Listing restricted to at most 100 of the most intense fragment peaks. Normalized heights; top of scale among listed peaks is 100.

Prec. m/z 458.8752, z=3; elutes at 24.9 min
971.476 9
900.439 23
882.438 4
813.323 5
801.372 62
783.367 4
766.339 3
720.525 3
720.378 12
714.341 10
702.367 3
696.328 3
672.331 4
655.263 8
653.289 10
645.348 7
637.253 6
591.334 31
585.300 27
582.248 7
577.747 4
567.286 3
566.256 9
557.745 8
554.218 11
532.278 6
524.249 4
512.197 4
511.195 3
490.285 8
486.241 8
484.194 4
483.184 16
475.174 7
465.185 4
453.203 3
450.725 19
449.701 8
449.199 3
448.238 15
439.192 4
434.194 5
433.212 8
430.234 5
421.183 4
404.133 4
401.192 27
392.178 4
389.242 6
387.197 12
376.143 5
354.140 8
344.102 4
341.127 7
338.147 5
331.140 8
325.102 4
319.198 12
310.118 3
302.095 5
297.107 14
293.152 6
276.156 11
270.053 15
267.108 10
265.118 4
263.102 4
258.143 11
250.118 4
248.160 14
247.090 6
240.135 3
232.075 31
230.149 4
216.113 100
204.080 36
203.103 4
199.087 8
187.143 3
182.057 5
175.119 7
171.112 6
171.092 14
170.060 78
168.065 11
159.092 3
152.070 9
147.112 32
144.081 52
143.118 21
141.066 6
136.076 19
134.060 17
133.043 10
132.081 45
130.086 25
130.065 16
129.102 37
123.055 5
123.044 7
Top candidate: (cam)-WC(cam)AVSEHEATK
Probability: 90%
Mods: carbamidomethylation on the N-terminus and carbamidomethylation on C2; Formula: C58H87N17O20S; Error: +0.3 ppm; Intensity explained: 45%; Cleavages seen: 10 of 10; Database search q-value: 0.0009; Protein match: Serotransferrin (TF, P02787); Organism: Homo sapiens
Ions assigned: 129.102 y1-H2O | 130.086 y1-NH3 | 133.043 imm C(cam) | 147.112 y1 | 159.092 imm W | 216.113 a1 | 230.149 y2-H2O | 240.135 internal-AVS-H2O | 248.160 y2 | 258.143 internal-AVS | 293.152 y5^2 | 319.198 y3 | 331.140 internal-C(cam)AV | 338.147 internal-HEA | 354.140 internal-SEH | 376.143 a2 | 401.192 y7^2 | 404.133 b2 | 430.234 y4-H2O | 439.192 internal-HEAT | 448.238 y4 | 450.725 y8^2 | 453.203 precursor-NH3^3 | 475.174 b3 | 483.184 internal-SEHE | 486.241 y9^2 | 557.745 y10-NH3^2 | 566.256 y10^2 | 567.286 y5-H2O | 585.300 y5 | 696.328 y6-H2O | 714.341 y6 | 783.367 y7-H2O | 801.372 y7 | 882.438 y8-H2O | 900.439 y8 | 971.476 y9

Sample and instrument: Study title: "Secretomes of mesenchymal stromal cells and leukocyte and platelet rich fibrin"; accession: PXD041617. The sample comes from Homo sapiens. The study compares the secreted proteome of human bone marrow mesenchymal stromal cells with that of leukocyte- and platelet-rich fibrin, an established growth-factor therapy, in the context of wound healing and regeneration. Conditioned media from three donors per group were analysed by label-free quantitative proteomics, with an additional pooled sample per group. Conditions of this sample: material: L-PRF conditioned medium; extract: conditioned medium, 3 kDa ultrafiltration. Protease used: trypsin. How were the spectra acquired? On LTQ Orbitrap Elite, using HCD.